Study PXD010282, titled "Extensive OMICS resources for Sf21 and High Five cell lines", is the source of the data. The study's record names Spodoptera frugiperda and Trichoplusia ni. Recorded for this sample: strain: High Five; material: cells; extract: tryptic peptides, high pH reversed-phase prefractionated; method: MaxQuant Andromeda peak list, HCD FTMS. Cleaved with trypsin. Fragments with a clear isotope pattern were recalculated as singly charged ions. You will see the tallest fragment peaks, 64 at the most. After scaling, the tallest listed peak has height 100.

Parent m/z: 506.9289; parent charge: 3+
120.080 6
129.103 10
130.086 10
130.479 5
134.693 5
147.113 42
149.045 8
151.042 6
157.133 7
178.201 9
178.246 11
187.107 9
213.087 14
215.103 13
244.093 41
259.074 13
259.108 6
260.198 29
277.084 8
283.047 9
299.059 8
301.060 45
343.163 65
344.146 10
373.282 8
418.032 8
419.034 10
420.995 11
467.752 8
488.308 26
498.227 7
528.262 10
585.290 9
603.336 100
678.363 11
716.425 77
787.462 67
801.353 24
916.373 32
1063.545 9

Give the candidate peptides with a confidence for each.
1) VDQIEM[Oxidation]ALDDIIK | 99%

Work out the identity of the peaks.
129.103 = y1-H2O, 130.086 = y1-NH3, 147.113 = y1, 187.107 = a2, 215.103 = b2, 244.093 = int DQ, 259.074 = int EM[Oxidation]-H2O, 260.198 = y2, 277.084 = int EM[Oxidation], 343.163 = b3, 344.146 = int LDD, 373.282 = y3, 467.752 = y8++, 488.308 = y4, 585.290 = b5, 603.336 = y5, 716.425 = y6, 787.462 = y7, 1063.545 = y9

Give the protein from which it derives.
SFRICE_022492 (SFRICE_022492, A0A2H1X3F8, Spodoptera frugiperda), residues 2 to 14; it is shared, with other genes numbering 2.

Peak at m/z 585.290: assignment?
Identity of m/z 585.290: b5 - the first 5 residues (VDQIE), charge 1+.

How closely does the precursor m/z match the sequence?
theoretical_mz=506.9288; error=+0.1 ppm.